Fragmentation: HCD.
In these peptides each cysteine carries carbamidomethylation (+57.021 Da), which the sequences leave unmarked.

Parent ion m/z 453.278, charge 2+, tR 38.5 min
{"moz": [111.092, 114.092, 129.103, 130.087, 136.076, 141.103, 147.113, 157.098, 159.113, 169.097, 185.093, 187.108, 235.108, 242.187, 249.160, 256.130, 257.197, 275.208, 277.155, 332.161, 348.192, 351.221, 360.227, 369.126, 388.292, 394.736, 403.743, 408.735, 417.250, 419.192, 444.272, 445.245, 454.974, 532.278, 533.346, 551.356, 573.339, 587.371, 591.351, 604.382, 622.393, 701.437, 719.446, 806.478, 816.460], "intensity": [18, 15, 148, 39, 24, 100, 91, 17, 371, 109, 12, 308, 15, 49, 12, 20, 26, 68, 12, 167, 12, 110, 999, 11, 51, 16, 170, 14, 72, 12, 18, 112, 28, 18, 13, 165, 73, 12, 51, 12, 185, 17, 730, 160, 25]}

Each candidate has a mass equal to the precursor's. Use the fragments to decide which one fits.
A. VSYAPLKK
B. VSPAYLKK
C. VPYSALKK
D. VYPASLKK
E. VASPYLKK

VSPAYLKK, candidate B. Matched b and y ions per candidate: 8 for A, 10 for B, 5 for C, 5 for D and 6 for E.

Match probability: 99%
Fragment annotation:
* 129.103 = y1-H2O
* 130.087 = y1-NH3
* 136.076 = imm Y
* 147.113 = y1
* 157.098 = SP-CO internal
* 159.113 = a2
* 169.097 = b2-H2O
* 185.093 = SP internal
* 187.108 = b2
* 235.108 = AY internal
* 242.187 = LK internal
* 249.160 = YL-CO internal
* 256.130 = SPA internal
* 257.197 = y2-H2O
* 275.208 = y2
* 277.155 = YL internal
* 332.161 = PAY internal
* 348.192 = AYL internal
* 360.227 = y6++
* 388.292 = y3
* 394.736 = y7-H2O++
* 403.743 = y7++
* 419.192 = SPAY internal
* 444.272 = prec-H2O++
* 445.245 = PAYL internal
* 533.346 = y4-H2O
* 551.356 = y4
* 573.339 = PAYLK internal
* 622.393 = y5
* 719.446 = y6
* 806.478 = y7